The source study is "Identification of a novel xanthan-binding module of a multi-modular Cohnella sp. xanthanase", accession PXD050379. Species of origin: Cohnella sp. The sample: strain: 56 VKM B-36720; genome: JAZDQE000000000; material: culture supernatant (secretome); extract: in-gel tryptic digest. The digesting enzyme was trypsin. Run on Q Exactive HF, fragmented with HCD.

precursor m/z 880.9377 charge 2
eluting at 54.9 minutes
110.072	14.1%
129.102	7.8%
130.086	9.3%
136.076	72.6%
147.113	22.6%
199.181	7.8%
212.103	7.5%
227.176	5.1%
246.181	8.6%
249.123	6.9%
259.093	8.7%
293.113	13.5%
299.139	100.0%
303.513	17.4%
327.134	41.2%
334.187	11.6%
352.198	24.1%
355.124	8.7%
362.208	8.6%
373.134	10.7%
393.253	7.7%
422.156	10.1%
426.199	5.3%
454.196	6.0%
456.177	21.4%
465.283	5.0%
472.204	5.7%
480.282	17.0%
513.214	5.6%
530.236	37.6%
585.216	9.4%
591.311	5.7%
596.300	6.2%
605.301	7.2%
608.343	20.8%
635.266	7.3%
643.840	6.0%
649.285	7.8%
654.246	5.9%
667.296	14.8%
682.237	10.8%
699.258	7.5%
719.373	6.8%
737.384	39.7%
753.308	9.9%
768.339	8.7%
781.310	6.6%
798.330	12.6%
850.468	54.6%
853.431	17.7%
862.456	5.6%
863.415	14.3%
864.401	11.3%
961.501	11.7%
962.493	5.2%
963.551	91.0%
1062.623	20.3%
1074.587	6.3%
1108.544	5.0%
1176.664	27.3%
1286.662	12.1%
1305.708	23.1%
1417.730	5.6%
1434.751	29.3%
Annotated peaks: 147.113 [y(1)]; 246.181 [y(2)]; 393.253 [y(3)]; 480.282 [y(4)]; 608.343 [y(5)]; 737.384 [y(6)]; 850.468 [y(7)]; 963.551 [y(8)]; 1062.623 [y(9)]; 1176.664 [y(10)]; 1305.708 [y(11)]; 1434.751 [y(12)]; 327.134 [b(2)]; 456.177 [b(3)]; 585.216 [b(4)]; 699.258 [b(5)]; 798.330 [b(6)]; 129.102 [y(1)-H2O]; 130.086 [y(1)-NH3]; 591.311 [y(5)-NH3]; 719.373 [y(6)-H2O]; 1417.730 [y(12)-NH3]; 682.237 [b(5)-NH3]; 781.310 [b(6)-NH3]; 299.139 [a(2)]; 199.181 [internal LL-CO]; 227.176 [internal LL]; 259.093 [internal EE]; 293.113 [internal YE]; 355.124 [internal EEN-H2O]; 373.134 [internal EEN]; 422.156 [internal YEE]; 472.204 [internal EENV]; 136.076 [immonium Y]
Proposed sequence: YYEENVLLEQSFVK
Confidence: 0.90
Mods: none | Chemical formula: C82H121N17O26 | Share of listed intensity explained: 71% | Cleavages seen: 12 of 13 | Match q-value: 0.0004 | Protein match: Elongation factor Ts (tsf, A0ABT6TH80) | Location: 151-164 | Measured neutral mass: 1759.861 Da